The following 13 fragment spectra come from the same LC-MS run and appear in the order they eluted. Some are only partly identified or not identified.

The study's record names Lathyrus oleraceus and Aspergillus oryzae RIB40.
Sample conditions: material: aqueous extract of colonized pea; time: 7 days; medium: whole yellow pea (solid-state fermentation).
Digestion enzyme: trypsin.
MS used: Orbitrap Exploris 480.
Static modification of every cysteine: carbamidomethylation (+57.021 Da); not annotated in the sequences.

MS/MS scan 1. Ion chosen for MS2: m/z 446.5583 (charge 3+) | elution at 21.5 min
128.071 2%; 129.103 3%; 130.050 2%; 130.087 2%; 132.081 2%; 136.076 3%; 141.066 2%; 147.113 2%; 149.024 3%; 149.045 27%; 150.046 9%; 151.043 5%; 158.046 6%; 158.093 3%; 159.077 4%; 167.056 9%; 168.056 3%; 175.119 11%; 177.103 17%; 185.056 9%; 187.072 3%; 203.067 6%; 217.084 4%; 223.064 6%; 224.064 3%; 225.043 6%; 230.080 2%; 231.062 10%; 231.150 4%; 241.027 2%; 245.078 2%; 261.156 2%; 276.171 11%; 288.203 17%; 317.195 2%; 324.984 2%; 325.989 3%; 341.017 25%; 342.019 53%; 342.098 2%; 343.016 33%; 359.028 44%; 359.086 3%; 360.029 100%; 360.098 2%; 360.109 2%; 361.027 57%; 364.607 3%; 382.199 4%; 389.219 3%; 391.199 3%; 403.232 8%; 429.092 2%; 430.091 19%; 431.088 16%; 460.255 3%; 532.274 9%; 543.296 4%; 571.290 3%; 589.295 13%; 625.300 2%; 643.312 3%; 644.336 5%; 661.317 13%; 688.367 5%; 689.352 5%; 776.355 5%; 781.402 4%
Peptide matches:
1. ADNAAIHTPEAAR picked at isotope +1: tentative
Interpreted peaks: y_1 (175.119); y_3 (317.195); y_5 (543.296); y_6 (644.336); y_7 (781.402); y_7++ (391.199); b_2 (187.072); y_1-NH3 (158.093); y_7-H2O++ (382.199); b_8-H2O (776.355); a_2 (159.077)

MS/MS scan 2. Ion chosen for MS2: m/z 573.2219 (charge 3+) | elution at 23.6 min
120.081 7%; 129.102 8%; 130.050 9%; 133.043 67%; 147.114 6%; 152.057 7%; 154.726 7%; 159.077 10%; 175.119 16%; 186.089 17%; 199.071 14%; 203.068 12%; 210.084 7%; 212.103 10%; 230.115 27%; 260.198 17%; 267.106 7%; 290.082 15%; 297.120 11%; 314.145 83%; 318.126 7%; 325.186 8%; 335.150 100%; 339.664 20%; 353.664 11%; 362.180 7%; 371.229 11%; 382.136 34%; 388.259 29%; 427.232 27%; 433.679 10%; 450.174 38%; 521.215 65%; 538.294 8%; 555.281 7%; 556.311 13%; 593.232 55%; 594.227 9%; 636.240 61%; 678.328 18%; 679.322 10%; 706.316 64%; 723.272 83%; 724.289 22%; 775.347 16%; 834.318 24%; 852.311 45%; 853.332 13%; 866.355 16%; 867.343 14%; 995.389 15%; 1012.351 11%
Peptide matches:
1. DEHPNLCESDADCR: confident
Theoretical neutral mass: 1716.6468 Da; Mass error: -1.7 ppm; Matched intensity: 61%
Interpreted peaks: y_1 (175.119); y_2 (335.150); y_3 (450.174); y_4 (521.215); y_5 (636.240); y_6 (723.272); y_7 (852.311); y_8 (1012.351); b_3 (382.136); b_5 (593.232); b_5++ (297.120); b_6 (706.316); b_6++ (353.664); b_7 (866.355); b_7++ (433.679); b_8 (995.389); y_2-NH3 (318.126); internal-SD (203.068); internal-PN (212.103); internal-CE (290.082); internal-PNL (325.186); immonium C(cam) (133.043)

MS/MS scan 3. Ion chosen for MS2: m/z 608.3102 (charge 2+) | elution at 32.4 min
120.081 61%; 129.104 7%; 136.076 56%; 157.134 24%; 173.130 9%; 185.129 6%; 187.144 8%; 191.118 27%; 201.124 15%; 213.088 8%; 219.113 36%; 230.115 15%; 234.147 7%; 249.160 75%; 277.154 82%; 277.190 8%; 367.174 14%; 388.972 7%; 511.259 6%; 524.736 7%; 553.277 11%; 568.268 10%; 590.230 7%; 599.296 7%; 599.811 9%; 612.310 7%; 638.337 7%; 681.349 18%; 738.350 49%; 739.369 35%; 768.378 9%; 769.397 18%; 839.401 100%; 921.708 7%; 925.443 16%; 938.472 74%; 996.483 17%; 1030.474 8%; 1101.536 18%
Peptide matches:
1. IYVTGQSYAGR picked at isotope +1: confident
Theoretical neutral mass: 1213.6091 Da; Matched intensity: 55%
Interpreted peaks: y_5 (553.277); y_7 (738.350); y_8 (839.401); y_9 (938.472); y_10 (1101.536); b_2 (277.154); a_2 (249.160); precursor-NH3++ (599.296); internal-VT-CO (173.130); internal-VT (201.124); immonium Y (136.076)

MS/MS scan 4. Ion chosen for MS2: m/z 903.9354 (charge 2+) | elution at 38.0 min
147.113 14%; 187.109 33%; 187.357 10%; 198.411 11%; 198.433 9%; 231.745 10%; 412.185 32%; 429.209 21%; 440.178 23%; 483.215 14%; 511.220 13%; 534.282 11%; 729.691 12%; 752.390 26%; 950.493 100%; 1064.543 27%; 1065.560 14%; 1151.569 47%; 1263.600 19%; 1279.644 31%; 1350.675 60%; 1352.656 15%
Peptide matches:
1. GNN[Deamidated]GIAQSNPTGGSQYLK: leaning
2. GN[Deamidated]NGIAQSNPTGGSQYLK: doubtful
Interpreted peaks, taking the likeliest candidate: y_1 (147.113); y_7 (752.390); y_9 (950.493); y_10 (1064.543); y_11 (1151.569); y_12 (1279.644); y_13 (1350.675); y_4-NH3 (534.282); b_5-NH3 (440.178); b_6-NH3 (511.220)

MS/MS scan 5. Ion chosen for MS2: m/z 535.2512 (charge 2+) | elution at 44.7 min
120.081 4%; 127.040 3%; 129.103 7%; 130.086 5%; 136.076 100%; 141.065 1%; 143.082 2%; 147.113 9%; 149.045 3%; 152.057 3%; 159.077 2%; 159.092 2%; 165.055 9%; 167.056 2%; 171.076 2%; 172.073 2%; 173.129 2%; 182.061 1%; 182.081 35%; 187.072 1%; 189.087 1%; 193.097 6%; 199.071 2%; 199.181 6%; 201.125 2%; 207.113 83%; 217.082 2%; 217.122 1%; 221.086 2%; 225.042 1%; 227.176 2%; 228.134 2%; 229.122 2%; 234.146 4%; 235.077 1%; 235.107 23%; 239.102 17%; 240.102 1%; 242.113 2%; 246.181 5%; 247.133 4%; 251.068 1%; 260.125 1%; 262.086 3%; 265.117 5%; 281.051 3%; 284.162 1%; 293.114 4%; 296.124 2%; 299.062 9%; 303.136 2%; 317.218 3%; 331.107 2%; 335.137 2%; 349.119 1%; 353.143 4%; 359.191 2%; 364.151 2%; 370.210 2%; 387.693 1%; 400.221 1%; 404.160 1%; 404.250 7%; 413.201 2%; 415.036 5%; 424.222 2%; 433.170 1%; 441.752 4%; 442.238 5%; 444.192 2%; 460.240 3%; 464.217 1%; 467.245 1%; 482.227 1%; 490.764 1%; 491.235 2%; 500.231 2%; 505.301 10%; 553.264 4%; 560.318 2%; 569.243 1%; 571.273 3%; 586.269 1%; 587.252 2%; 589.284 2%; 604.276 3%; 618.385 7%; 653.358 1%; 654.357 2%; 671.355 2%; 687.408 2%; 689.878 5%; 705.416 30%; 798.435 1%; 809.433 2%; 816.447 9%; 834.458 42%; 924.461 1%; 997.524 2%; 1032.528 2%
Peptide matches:
1. AAINM[Oxidation]SLGGGY: confident
Theoretical neutral mass: 1068.4910 Da; Mass error: -2.9 ppm; Matched intensity: 31%
Interpreted peaks: y_1 (182.081); y_2 (239.102); y_3 (296.124); y_4 (353.143); y_6 (553.264); b_2 (143.082); b_4 (370.210); b_6 (604.276); y_4-H2O (335.137); b_6-H2O (586.269); b_6-NH3 (587.252); b_7-CH4SO (653.358); internal-GGG (172.073); internal-LGG (228.134); internal-NM[Oxidation]S-H2O (331.107); internal-NM[Oxidation]S (349.119); immonium Y (136.076)

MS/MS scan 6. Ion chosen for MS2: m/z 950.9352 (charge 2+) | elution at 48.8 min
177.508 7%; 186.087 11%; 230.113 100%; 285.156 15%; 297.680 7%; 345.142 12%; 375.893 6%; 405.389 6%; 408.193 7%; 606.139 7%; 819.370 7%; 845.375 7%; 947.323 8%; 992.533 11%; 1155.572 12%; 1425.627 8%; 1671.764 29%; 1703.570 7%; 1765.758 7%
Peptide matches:
1. NAVLELTHNYGTENDPN: fairly confident
Theoretical neutral mass: 1899.8599 Da; Mass error: -2.1 ppm; Matched intensity: 69%
Interpreted peaks: y_2 (230.113); y_3 (345.142); b_2 (186.087); b_3 (285.156); b_9 (992.533); b_10 (1155.572); b_15 (1671.764)

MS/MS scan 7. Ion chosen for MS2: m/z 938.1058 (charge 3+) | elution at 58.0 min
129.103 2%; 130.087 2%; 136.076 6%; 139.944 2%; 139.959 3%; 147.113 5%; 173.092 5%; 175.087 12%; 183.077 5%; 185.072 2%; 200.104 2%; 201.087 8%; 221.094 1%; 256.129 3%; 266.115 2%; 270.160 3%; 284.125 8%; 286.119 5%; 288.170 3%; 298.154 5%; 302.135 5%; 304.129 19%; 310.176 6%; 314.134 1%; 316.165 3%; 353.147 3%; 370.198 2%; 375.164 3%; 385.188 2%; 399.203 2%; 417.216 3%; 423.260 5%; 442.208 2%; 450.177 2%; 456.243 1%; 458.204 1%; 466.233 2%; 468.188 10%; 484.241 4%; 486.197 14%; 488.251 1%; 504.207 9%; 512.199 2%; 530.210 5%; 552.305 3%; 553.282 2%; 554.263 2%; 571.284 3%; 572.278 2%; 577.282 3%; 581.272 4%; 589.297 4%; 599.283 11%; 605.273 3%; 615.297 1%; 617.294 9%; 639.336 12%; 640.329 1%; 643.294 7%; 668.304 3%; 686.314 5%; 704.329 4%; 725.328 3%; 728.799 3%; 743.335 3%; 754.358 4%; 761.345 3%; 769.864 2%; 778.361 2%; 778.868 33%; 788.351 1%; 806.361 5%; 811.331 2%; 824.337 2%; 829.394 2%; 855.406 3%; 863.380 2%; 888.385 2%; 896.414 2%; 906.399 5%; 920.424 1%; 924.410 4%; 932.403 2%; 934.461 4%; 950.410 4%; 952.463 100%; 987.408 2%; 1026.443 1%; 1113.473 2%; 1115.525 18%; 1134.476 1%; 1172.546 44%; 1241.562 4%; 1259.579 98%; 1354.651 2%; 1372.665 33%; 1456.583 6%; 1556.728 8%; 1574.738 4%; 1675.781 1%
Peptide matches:
1. AQITN[Deamidated]GGPVILYQPENEYSGGCCGVK: doubtful
2. AQITNGGPVILYQPENEYSGGCCGVK picked at isotope +1: doubtful
Deamidation and a 13C precursor both add about 1 Da.
Interpreted peaks, taking the likeliest candidate: y_1 (147.113); y_8 (824.337); y_9 (987.408); y_13 (1456.583); y_13++ (728.799); b_2 (200.104); b_7 (643.294); y_1-H2O (129.103); y_1-NH3 (130.087); y_23-H2O++ (1241.562); b_2-NH3 (183.077); immonium Y (136.076)

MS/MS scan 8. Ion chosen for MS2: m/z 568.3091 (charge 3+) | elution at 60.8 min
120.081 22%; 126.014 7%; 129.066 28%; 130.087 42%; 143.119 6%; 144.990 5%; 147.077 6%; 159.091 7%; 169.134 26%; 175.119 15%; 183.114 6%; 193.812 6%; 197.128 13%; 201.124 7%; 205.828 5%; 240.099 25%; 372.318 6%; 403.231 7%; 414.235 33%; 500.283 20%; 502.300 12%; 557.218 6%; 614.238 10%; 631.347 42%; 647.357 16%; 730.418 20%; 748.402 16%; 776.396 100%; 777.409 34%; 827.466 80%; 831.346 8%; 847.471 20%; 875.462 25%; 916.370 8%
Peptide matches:
1. RLTEFEVPVEVVER picked at isotope +1: confident
Theoretical neutral mass: 1700.9097 Da; Matched intensity: 68%
Interpreted peaks: y_1 (175.119); y_3 (403.231); y_4 (502.300); y_5 (631.347); y_6 (730.418); y_7 (827.466); y_7++ (414.235); b_4 (500.283); b_5 (647.357); b_6 (776.396); b_7 (875.462); a_6 (748.402); a_7 (847.471); internal-VP-CO (169.134); internal-VP (197.128); immonium F (120.081)

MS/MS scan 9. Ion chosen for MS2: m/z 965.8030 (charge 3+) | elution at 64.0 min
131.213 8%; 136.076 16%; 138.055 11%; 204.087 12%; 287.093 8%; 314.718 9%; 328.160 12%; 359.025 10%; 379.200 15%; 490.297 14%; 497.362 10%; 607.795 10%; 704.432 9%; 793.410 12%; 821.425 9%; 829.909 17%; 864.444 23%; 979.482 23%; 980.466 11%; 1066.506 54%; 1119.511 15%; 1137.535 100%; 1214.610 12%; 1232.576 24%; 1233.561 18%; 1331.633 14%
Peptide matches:
1. SVGYIGGPDDGTIVVNNVASDASTDTTIR picked at isotope +1: fairly confident
Theoretical neutral mass: 2893.3941 Da; Matched intensity: 64%
Interpreted peaks: y_4 (490.297); y_7 (793.410); y_8 (864.444); y_9 (979.482); y_10 (1066.506); y_11 (1137.535); b_12 (1119.511); b_13 (1232.576); b_14 (1331.633); internal-VNN (328.160); immonium Y (136.076)

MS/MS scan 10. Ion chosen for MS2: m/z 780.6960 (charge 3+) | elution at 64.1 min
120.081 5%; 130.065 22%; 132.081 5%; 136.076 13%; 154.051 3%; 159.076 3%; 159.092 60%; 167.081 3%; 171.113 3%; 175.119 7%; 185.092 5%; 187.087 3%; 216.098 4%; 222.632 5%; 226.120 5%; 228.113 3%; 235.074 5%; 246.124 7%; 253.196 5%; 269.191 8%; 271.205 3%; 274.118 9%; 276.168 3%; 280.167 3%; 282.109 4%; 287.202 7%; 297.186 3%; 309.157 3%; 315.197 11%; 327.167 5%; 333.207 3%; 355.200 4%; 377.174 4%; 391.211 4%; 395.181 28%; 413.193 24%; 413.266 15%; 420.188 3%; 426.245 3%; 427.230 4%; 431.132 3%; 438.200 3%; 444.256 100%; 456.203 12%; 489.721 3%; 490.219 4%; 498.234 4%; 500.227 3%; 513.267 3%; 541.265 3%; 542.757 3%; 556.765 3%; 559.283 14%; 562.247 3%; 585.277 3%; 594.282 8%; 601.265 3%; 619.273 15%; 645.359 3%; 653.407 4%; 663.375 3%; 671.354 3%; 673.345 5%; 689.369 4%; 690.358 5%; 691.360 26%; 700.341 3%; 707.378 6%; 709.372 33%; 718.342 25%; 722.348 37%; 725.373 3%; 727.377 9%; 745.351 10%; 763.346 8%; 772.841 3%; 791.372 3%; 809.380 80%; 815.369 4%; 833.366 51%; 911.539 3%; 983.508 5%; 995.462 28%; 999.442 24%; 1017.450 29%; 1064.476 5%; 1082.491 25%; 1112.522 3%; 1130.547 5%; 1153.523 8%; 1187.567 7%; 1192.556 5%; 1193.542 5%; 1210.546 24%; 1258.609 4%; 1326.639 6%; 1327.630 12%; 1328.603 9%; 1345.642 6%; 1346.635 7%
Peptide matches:
1. PGATEYVDPSIGASWSYDPATR: confident
Theoretical neutral mass: 2339.0706 Da; Mass error: -1.9 ppm; Matched intensity: 68%
Interpreted peaks: y_1 (175.119); y_2 (276.168); y_4 (444.256); y_4++ (222.632); y_5 (559.283); y_6 (722.348); y_7 (809.380); y_8 (995.462); y_8++ (498.234); y_9 (1082.491); y_10 (1153.523); y_11 (1210.546); b_3 (226.120); b_4 (327.167); b_5 (456.203); b_6 (619.273); b_7 (718.342); b_8 (833.366); b_10 (1017.450); b_11 (1130.547); b_12 (1187.567); b_13 (1258.609); b_14 (1345.642); y_4-H2O (426.245); y_4-NH3 (427.230); y_5-H2O (541.265); y_7-H2O (791.372); y_8-NH3++ (489.721); y_9-H2O (1064.476); y_11-H2O (1192.556); y_11-NH3 (1193.542); y_14-H2O++ (745.351); b_4-H2O (309.157); b_5-H2O (438.200); b_6-H2O (601.265); b_7-H2O (700.341); b_8-H2O (815.369); b_10-H2O (999.442); b_11-H2O (1112.522); b_14-H2O (1327.630); internal-AS (159.076); internal-PS-H2O (167.081); internal-IG (171.113); internal-PS (185.092); internal-GAS (216.098); internal-SW-CO (246.124); internal-SW (274.118); internal-PSIG (355.200); internal-PSIGAS (513.267); immonium Y (136.076); immonium W (159.092); b_14 13C (1346.635)

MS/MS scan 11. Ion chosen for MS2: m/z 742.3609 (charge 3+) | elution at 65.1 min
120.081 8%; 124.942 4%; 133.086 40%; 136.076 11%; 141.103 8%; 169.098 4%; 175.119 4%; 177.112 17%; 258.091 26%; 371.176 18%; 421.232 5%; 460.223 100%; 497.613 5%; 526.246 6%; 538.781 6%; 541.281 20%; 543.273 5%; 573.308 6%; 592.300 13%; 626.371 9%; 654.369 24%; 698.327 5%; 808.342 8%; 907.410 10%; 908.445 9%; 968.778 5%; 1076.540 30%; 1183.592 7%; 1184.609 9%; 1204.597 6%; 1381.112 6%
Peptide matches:
1. CSTALM[Oxidation]QVLQPAAYEEQIR picked at isotope +1: fairly confident
Theoretical neutral mass: 2223.0664 Da; Matched intensity: 20%
Interpreted peaks: y_1 (175.119); y_7 (908.445); y_9 (1076.540); y_9++ (538.781); y_10 (1204.597); b_7 (808.342); b_8 (907.410); immonium Y (136.076)

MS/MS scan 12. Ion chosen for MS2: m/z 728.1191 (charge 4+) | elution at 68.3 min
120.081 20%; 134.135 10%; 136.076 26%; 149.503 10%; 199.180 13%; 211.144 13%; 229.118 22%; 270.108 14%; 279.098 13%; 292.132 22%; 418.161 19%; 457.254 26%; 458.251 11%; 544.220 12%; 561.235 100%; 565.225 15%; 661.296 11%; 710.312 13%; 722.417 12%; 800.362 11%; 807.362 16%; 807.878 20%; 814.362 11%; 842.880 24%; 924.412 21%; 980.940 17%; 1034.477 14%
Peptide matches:
1. IILNDGIPIIYAGQEQHYAGGNDPANR: fairly confident
Theoretical neutral mass: 2908.4468 Da; Mass error: +0.2 ppm; Matched intensity: 36%
Interpreted peaks: y_4 (457.254); y_8 (800.362); y_10 (1034.477); y_15++ (807.362); y_16++ (842.880); y_17++ (924.412); b_7-NH3 (722.417); a_2 (199.180); internal-YAG (292.132); immonium Y (136.076)

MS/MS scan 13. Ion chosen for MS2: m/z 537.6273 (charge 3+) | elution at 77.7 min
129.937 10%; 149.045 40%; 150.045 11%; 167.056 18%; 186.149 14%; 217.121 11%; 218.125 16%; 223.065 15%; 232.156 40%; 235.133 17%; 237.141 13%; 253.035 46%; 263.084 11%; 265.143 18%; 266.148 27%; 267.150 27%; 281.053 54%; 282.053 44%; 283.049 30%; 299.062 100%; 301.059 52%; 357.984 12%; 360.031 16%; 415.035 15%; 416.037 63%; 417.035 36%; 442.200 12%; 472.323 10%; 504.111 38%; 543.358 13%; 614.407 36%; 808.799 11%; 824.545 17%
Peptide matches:
1. NQSLNNDPLAALLAR picked at isotope +1: leaning
Interpreted peaks: y_4 (472.323); y_5 (543.358); y_6 (614.407); y_8 (824.545)